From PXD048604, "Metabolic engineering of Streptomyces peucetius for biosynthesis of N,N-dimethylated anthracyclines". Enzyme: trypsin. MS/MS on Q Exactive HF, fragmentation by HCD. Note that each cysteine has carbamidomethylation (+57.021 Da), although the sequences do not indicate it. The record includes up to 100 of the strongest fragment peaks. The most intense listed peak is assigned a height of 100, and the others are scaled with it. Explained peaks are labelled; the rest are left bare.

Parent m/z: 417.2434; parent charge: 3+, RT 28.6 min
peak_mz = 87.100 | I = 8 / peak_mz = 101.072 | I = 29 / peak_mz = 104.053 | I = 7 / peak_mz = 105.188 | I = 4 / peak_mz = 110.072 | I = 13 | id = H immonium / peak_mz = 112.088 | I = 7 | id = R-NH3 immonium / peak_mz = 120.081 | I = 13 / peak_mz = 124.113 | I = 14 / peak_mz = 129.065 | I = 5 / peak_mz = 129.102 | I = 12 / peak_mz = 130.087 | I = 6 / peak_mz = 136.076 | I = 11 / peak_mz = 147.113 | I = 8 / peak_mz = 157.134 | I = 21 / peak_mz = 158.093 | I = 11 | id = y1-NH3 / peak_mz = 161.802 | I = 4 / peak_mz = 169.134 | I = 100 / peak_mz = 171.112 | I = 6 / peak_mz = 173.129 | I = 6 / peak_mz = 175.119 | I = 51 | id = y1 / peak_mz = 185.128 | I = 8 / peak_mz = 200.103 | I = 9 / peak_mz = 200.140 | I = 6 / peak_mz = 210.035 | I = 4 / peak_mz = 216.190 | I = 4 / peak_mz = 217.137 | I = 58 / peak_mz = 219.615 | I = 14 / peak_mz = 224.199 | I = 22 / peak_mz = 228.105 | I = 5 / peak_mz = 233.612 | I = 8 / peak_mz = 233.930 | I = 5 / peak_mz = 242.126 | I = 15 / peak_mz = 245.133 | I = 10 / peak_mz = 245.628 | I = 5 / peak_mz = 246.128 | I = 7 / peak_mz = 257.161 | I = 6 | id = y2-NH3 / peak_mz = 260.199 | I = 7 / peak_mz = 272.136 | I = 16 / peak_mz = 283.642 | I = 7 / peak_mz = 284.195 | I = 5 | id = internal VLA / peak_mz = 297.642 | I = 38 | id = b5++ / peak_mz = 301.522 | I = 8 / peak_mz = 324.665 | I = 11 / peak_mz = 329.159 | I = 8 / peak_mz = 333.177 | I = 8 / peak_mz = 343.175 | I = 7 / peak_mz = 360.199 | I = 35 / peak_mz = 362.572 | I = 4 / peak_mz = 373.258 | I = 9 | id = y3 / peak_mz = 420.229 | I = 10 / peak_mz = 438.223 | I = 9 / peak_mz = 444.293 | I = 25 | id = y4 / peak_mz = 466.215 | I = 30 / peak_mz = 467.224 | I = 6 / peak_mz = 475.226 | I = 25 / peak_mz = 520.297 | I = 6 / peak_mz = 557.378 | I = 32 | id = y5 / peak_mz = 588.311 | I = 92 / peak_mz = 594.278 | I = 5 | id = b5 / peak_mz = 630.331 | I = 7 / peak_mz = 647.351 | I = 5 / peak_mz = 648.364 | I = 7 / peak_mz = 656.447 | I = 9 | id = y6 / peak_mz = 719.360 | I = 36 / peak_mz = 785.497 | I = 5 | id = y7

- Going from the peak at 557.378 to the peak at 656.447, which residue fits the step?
  The residue mass of valine (V) is 99.068, which matches the gap of 99.069.

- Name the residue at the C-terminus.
  Arginine (R)

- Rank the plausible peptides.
  RNGHEVLAVVR
Chance of being right: 99%

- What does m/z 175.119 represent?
  m/z 175.119 is y1: the last residue (R), charge 1+.

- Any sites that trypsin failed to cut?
  The sequence shows 1: after R1.

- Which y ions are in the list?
  y1, y3, y4, y5, y6 and y7.

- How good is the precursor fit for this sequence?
  The computed m/z is 417.2423; the error is therefore +2.6 ppm.